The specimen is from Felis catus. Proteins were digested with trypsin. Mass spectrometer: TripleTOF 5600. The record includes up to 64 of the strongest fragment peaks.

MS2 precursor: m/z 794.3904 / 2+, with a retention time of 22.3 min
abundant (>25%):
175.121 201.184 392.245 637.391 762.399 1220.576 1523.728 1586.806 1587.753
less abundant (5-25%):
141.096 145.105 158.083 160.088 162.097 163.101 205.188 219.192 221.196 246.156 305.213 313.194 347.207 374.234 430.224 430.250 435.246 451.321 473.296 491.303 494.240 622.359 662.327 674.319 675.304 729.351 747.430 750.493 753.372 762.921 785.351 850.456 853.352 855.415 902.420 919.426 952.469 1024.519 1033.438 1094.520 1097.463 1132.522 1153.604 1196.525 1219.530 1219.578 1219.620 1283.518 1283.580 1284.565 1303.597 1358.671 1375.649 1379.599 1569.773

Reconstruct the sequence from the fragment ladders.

Precursor m/z = 794.3904, charge = 2+, neutral mass = 1586.766 Da.

The y series goes from the C-terminus, and its starting value is water plus a proton (19.018):
y1 175.121: +156.103 = R
y2 246.156: +71.035 = A
y3 347.207: +101.051 = T
y4 494.240: +147.033 = M(+15.99)
y ion 853.352: +359.112 = residues not identified by this step
y ion 1097.463: +244.111 = tentatively F + P, or L/I + M, order unknown
y ion 1196.525: +99.062 = V
The last y ion falls 391.25 short of MH+, which corresponds to S with the terminal +304.21

From the N-terminus, the b series, with one proton (1.007) as its origin:
b1 392.245: +391.238 = S with the terminal +304.21
b3 622.359: +230.114 = tentatively M + V, order unknown
b5 850.456: +228.097 = tentatively D + L/I, or E + V, or M + P, or N + N, order unknown
b7 1094.520: +244.064 = tentatively D + E, order unknown

Joining the ladders at b 622.359 and y 1097.463: 131.04 = M
Joining the ladders at b 622.359 and y 853.352: 113.07 = L/I
Joining the ladders at b 850.456 and y 853.352: 115.03 = D

Putting the steps together: [iTRAQ8plex]-SVMLD<244.064>M[Oxidation]TAR. This is not a full sequence. L stands for leucine or isoleucine, which have the same mass.

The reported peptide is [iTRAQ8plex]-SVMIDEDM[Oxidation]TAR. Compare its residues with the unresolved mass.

244.064 Da is ED, whose residues add up to 244.070.
Whole peptide: calculated 1586.759 Da, measured 1586.766.

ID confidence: 0.90
Peak annotations: 175.121 = y1, 246.156 = y2, 347.207 = y3, 494.240 = y4, 853.352 = y7, 1097.463 = y9, 1196.525 = y10, 392.245 = b1, 622.359 = b3, 850.456 = b5, 1094.520 = b7, 902.420 = y8-CH4SO, 473.296 = b2-H2O, 305.213 = whole tag